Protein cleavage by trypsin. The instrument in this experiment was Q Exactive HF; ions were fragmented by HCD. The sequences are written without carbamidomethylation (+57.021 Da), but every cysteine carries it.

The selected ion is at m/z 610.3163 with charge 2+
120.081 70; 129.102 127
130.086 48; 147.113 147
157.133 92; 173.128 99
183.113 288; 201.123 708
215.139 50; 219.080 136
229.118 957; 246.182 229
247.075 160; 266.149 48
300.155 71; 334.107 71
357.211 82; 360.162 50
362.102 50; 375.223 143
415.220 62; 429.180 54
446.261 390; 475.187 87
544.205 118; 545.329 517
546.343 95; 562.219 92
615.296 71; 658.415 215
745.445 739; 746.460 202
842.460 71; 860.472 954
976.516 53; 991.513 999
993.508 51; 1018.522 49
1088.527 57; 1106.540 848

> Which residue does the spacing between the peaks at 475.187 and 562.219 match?
The gap is 87.032, which matches serine (S), residue mass 87.032.

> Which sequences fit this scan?
LDMDSIVAEVK (very high)

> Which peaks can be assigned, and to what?
- y1-H2O, 129.102
- y1-NH3, 130.086
- y1, 147.113
- a2, 201.123
- internal-DM-CO, 219.080
- b2, 229.118
- y2, 246.182
- internal-DM, 247.075
- internal-VAE, 300.155
- internal-MDS, 334.107
- y3-H2O, 357.211
- b3, 360.162
- internal-DMD, 362.102
- y3, 375.223
- internal-DSIV, 415.220
- y4, 446.261
- b4, 475.187
- b5-H2O, 544.205
- y5, 545.329
- b5, 562.219
- y6, 658.415
- y7, 745.445
- y8-H2O, 842.460
- y8, 860.472
- y9, 991.513
- y10-H2O, 1088.527
- y10, 1106.540

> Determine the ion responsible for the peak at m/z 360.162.
The identity of the m/z 360.162 peak is b3: the first 3 residues (LDM), charge 1+.